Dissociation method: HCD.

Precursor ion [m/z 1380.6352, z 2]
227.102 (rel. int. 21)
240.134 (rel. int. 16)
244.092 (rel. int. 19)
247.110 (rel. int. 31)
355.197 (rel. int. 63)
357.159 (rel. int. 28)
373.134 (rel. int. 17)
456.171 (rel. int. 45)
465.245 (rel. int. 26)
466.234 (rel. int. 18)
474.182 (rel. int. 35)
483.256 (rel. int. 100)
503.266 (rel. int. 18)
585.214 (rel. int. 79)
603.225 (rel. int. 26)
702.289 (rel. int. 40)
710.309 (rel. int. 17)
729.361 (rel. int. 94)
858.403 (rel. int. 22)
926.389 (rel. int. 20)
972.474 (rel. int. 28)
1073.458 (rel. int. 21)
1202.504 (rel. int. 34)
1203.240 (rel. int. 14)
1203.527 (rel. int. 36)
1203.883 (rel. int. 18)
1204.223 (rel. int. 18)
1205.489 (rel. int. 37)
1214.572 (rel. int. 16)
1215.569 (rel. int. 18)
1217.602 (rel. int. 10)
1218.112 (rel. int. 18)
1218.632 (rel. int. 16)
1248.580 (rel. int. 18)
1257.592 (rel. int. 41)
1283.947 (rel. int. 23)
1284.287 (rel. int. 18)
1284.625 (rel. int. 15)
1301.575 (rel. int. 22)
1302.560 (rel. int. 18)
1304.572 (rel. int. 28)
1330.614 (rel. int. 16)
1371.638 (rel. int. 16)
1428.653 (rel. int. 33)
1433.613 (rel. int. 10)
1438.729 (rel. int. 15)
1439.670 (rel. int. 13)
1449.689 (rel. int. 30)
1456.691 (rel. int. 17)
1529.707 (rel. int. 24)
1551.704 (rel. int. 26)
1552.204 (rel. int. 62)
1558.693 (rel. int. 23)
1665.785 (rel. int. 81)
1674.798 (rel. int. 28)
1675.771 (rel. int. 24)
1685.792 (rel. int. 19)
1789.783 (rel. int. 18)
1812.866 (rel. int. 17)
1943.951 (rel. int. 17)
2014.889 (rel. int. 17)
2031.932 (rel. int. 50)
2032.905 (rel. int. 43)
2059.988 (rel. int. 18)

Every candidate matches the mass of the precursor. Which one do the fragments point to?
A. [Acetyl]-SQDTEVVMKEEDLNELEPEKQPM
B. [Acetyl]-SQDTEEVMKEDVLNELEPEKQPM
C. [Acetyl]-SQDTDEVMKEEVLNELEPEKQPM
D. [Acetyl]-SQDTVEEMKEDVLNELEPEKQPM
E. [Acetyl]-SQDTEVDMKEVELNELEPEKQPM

E fits best. Matches among the b and y ions: 13 for A, 12 for B, 14 for C, 12 for D and 18 for E.

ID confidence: almost certain
Ions assigned:
  227.102 internal-EP
  244.092 internal-QD
  247.110 y(2)
  355.197 internal-PEK
  357.159 y(3)-H2O
  373.134 b(3)
  456.171 b(4)-H2O
  474.182 b(4)
  483.256 internal-PEKQ
  503.266 y(4)
  585.214 b(5)-H2O
  603.225 b(5)
  702.289 b(6)
  729.361 y(6)
  858.403 y(7)
  972.474 y(16)^2
  1205.489 b(10)
  1214.572 y(10)
  1215.569 y(10)+i
  1248.580 b(21)-H2O^2
  1257.592 b(21)^2
  1304.572 b(11)
  1371.638 parent-H2O^2
  1433.613 b(12)
  1439.670 y(12)-NH3
  1456.691 y(12)
  1789.783 b(15)
  1943.951 y(16)
  2014.889 b(17)-NH3
  2031.932 b(17)